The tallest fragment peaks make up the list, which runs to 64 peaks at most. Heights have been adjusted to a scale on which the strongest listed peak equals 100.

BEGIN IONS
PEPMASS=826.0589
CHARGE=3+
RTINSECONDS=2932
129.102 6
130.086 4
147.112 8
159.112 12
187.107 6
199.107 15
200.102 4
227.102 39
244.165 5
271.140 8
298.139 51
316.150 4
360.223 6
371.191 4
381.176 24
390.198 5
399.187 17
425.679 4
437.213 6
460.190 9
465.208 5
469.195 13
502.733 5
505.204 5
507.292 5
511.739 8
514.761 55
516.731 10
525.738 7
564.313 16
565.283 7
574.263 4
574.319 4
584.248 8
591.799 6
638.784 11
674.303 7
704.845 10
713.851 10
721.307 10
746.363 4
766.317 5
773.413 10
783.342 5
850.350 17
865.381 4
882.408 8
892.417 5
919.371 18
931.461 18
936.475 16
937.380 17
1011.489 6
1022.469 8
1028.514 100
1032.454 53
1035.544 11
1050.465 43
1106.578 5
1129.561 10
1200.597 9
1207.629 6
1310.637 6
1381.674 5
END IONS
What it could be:
  SVEMHHESIPEATPGD[-18.0106]NVGFNVK, probability 85%
Calculated mass: 2475.1489 Da
Precursor error: +2.4 ppm
Intensity explained: 81%
Precursor neutral mass: 2475.155 Da
Labelled peaks:
y_1-H2O+: 129.10
y_1-NH3+: 130.09
y_1+: 147.11
a_2+: 159.11
b_2+: 187.11
int. TP: 199.11
int. PE: 227.10
int. NVG: 271.14
b_3-H2O+: 298.14
b_3+: 316.15
y_3+: 360.22
int. PEAT: 399.19
b_7++: 425.68
b_8-H2O++: 460.19
int. PGD[-18.0106]NV: 465.21
b_8++: 469.20
y_4+: 507.29
y_10++: 514.76
b_9-H2O++: 516.73
b_9++: 525.74
y_5+: 564.31
y_11++: 565.28
b_10++: 574.26
b_5+: 584.25
y_12-H2O++: 591.80
b_11++: 638.78
b_12++: 674.30
y_14-H2O++: 704.85
y_14++: 713.85
b_6+: 721.31
b_7+: 850.35
b_8-H2O+: 919.37
y_9+: 931.46
b_8+: 937.38
y_10-NH3+: 1011.49
a_9+: 1022.47
y_10+: 1028.51
b_9-H2O+: 1032.45
b_9+: 1050.47
y_11+: 1129.56
y_12+: 1200.60

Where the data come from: The study asks whether two mirusvirus-like genomic elements in the marine protist Aurantiochytrium limacinum, an episome (AurliV-1) and a chromosomal integrant (AurliV-2), are expressed and produce virions. Proteomes of cells grown in standard medium and under starvation were compared by label-free DDA and DIA LC-MS/MS to detect and quantify viral proteins. Experimental condition: organism: Aurantiochytrium limacinum; strain: ATCC MYA-1381. enzyme=trypsin. Mass spectrometer Orbitrap Fusion Lumos, fragmentation HCD.